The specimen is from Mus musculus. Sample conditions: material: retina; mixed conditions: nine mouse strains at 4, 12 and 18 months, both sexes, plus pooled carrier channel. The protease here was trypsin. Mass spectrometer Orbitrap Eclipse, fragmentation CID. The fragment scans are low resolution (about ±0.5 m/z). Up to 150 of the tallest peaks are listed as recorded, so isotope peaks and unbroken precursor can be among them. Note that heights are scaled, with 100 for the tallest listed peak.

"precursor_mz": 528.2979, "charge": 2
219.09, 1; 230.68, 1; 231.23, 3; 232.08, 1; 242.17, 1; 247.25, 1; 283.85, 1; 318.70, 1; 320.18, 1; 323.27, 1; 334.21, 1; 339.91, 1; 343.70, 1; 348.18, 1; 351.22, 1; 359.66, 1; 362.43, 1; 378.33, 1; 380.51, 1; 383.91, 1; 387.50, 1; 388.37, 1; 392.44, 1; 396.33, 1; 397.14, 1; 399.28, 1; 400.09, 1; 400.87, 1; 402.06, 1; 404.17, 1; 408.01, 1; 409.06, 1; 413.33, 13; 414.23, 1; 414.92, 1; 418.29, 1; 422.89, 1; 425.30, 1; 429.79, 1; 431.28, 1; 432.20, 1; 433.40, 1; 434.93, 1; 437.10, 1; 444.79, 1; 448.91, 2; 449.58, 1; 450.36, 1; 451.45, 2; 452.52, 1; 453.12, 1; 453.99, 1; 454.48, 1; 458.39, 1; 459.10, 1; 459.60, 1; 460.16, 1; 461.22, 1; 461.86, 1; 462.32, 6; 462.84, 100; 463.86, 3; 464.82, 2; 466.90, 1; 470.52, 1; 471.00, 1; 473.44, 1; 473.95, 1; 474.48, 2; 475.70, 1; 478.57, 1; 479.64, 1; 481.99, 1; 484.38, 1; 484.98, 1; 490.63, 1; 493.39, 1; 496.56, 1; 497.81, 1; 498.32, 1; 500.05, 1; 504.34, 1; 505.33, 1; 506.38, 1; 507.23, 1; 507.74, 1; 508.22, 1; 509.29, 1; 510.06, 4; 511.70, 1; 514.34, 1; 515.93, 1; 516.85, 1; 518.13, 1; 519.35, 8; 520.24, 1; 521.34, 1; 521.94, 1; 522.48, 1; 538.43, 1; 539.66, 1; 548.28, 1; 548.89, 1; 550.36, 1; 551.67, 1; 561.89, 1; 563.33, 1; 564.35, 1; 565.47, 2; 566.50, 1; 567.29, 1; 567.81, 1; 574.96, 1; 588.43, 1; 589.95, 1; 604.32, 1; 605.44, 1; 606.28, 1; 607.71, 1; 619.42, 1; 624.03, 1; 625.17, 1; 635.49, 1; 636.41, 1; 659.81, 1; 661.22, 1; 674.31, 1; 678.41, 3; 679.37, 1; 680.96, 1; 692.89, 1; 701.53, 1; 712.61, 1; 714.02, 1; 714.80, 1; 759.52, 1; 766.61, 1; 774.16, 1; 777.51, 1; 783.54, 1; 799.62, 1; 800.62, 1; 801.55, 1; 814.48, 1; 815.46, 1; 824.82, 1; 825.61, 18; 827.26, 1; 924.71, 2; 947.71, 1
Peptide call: (tmtpro)-GMGGAFVL - 99%
PTMs: a TMTpro tag on the N-terminus; Calculated monoisotopic mass: 1054.5806 Da; Precursor error: +0.6 ppm; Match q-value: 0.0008; Observed mass: 1054.581 Da
What each peak is:
231.23: y2
678.41: b5
825.61: b6
519.35: precursor-H2O++
679.37: b5 isotope